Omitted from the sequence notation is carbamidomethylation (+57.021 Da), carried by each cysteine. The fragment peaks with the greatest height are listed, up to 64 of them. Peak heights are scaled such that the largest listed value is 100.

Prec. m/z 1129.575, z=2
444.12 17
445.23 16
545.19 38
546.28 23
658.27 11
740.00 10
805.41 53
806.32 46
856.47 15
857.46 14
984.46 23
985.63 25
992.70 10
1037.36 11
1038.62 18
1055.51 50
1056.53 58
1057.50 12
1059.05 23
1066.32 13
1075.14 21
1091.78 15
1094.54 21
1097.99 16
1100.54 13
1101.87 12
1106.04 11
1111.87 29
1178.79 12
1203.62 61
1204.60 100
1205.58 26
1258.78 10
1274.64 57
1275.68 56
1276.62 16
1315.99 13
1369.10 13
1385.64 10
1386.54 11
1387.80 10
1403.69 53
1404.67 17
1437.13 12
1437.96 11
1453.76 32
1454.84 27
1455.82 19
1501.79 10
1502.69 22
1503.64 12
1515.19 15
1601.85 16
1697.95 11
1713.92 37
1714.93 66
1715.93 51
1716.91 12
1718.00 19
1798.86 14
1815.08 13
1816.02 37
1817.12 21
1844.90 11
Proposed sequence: SVVQQSQVQAPDSVFITPDGR
How sure: 0.99
PTMs: none; Explained intensity: 32%; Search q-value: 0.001; Protein: malate dehydrogenase (NADP(+)) (KP509_19G013200, A0A8T2SM15); Residues: 69-89; Observed mass: 2257.135 Da; Specificity: one end was not made by the enzyme
Labelled peaks: 444.12 = y4+ | 545.19 = y5+ | 658.27 = y6+ | 805.41 = y7+ | 856.47 = b8+ | 984.46 = b9+ | 1055.51 = b10+ | 1203.62 = y11+ | 1274.64 = y12+ | 1275.68 = y12+ isotope | 1385.64 = y13-NH3+ | 1453.76 = b14+ | 1454.84 = b14+ isotope | 1501.79 = y14+ | 1713.92 = b16+ | 1844.90 = y17+

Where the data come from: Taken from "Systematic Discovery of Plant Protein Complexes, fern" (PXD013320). The sample was prepared from Ceratopteris richardii. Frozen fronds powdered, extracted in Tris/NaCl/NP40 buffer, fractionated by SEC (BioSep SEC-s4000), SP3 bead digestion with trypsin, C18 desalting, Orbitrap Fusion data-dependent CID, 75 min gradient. The digest was prepared with trypsin. The instrument used was Orbitrap Fusion. Fragment m/z values are accurate only to about 0.5.